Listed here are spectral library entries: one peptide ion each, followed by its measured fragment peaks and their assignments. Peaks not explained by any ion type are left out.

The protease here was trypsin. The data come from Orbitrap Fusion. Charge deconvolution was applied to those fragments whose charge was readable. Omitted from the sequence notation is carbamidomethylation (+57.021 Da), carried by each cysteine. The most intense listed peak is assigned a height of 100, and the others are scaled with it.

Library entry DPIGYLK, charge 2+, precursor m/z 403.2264
129.102   74 "y1-H2O"
130.086   50 "y1-NH3"
136.076   69 "Y immonium"
147.113   82 "y1"
185.093   78 "a2"
213.087   31 "b2"
260.195   44 "y2"
334.174   39 "internal-IGY"
345.711   13 "y6²⁺"
423.262   10 "y3"
480.281   100 "y4"
593.366   53 "y5"
690.418   8 "y6"
Confidence: confident, 99%

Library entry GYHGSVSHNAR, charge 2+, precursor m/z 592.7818
110.072   100 "H immonium"
175.119   13 "y1"
193.097   11 "a2"
340.141   28 "b3-H2O"
358.150   19 "b3"
584.288   18 "y5"
683.359   12 "y6"
770.394   21 "y7"
827.411   91 "y8"
964.471   39 "y9"
1184.551   17 "prec"
Confidence: confident, 99%

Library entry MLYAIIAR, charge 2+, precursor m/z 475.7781
104.053   30 "M immonium"
136.076   51 "Y immonium"
175.119   29 "y1"
217.137   91 "a2"
245.131   29 "b2"
348.193   8 "internal-LYA"
472.328   20 "y4"
543.362   23 "y5"
706.428   100 "y6"
Confidence: probable, 95%